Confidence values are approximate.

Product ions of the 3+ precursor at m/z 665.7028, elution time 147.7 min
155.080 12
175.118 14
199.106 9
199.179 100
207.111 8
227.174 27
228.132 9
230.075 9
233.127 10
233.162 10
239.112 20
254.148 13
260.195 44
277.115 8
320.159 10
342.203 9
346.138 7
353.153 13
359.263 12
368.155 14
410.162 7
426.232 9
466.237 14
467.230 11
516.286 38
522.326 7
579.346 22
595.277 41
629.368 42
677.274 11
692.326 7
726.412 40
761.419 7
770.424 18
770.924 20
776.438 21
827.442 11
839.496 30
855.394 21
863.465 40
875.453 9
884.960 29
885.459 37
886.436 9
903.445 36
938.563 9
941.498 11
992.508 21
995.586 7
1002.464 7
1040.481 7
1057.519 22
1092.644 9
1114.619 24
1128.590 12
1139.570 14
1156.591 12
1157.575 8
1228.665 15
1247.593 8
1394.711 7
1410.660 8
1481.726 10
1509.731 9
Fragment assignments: none
Best candidate: unknown
Observed mass: 1994.087 Da

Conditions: Digestion: trypsin. Instrument and fragmentation method: Q Exactive, HCD.